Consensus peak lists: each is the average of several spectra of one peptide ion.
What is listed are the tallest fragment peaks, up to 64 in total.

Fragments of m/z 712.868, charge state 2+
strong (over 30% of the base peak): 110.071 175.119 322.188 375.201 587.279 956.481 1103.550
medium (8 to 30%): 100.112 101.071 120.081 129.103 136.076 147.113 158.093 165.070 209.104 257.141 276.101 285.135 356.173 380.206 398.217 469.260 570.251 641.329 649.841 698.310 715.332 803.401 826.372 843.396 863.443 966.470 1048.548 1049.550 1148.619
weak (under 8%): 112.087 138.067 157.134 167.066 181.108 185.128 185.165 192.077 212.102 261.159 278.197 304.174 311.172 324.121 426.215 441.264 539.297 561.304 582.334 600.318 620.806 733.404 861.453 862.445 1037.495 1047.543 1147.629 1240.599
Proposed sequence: IAHFLQQPDAER (secure, 99%)
Explained intensity: 69%
Bond coverage: 8 of 11
Annotated peaks: 110.071 -> imm(H), 322.188 -> b_3, 1103.550 -> y_9, 175.119 -> y_1, 956.481 -> y_8, 375.201 -> y_3, 587.279 -> y_5, 843.396 -> y_7, 257.141 -> HF-CO internal, 285.135 -> HF internal, 209.104 -> AH internal, 570.251 -> y_5-NH3, 356.173 -> AHF internal, 469.260 -> b_4, 715.332 -> y_6, 120.081 -> imm(F), 398.217 -> HFL internal, 698.310 -> y_6-NH3, 826.372 -> y_7-NH3, 158.093 -> y_1-NH3, 101.071 -> imm(Q), 185.128 -> b_2, 181.108 -> AH-CO internal, 620.806 -> y_10++, 441.264 -> a_4, 157.134 -> a_2, 304.174 -> b_3-H2O, 1240.599 -> y_10, 112.087 -> imm(R-NH3), 582.334 -> b_5, 261.159 -> FL internal

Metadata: The biological source of the sample is Escherichia coli. Fragmentation = HCD.